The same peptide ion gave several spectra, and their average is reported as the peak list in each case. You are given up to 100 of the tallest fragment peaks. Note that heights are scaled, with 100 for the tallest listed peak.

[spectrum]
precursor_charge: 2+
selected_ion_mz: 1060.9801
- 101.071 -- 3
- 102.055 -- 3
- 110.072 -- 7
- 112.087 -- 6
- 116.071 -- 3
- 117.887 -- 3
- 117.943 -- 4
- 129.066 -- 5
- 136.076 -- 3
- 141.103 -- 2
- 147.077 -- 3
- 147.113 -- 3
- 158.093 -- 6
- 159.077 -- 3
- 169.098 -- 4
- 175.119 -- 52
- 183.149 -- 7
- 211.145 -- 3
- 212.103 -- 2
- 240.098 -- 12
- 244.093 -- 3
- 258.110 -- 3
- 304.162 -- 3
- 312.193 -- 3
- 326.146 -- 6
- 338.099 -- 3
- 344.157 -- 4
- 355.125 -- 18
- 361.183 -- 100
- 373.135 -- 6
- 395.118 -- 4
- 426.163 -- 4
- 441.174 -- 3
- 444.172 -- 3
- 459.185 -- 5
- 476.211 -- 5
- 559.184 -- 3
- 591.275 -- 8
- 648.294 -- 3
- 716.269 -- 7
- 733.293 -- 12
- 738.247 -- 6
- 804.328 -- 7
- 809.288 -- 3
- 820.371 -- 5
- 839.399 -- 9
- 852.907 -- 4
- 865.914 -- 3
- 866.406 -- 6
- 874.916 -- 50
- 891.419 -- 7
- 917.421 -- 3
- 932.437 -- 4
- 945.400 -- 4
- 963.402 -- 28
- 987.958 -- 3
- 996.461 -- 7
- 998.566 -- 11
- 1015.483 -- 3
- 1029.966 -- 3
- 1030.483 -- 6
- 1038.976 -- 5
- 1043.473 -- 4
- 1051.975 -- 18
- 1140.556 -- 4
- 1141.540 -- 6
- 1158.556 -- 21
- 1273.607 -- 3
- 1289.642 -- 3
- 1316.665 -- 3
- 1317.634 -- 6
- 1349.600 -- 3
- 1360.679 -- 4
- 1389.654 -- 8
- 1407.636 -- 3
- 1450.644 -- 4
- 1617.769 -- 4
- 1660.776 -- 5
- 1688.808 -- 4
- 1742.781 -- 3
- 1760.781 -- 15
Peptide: EQDAPITADQLLAPC[Carbamidomethyl]DGER with a sodium ion in place of a proton (+21.982 Da) (unlocalised)
ID confidence: high
Peak annotations:
y1	175.119
y2	304.162
y3	361.183
y4	476.211
y6	733.293
y7	804.328
y8	917.421
y10	1158.556
y11++	648.294
y15++	839.399
y16++	874.916
y17++	932.437
y18++	996.461
b2	258.110
b3	373.135
b4	444.172
b9	963.402
b12	1317.634
b16	1760.781
y1-NH3	158.093
y3-NH3	344.157
y4-NH3	459.185
y6-NH3	716.269
y10-H2O	1140.556
y10-NH3	1141.540
y13-NH3	1450.644
y15-NH3	1660.776
y16-H2O++	865.914
y16-NH3++	866.406
y18-NH3++	987.958
b2-H2O	240.098
b3-H2O	355.125
b4-H2O	426.163
b9-H2O	945.400
b16-H2O	1742.781
a1	102.055
a12	1289.642
precursor-H2O++	1051.975
internal AP-CO	141.103
internal AP	169.098
internal PI-CO	183.149
internal PI	211.145
internal QD	244.093
internal PIT	312.193
internal PC[Carbamidomethyl]DGE	559.184
Q immonium	101.071
R-NH3 immonium	112.087

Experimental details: The sample was obtained from Escherichia coli. The data were collected using HCD fragmentation.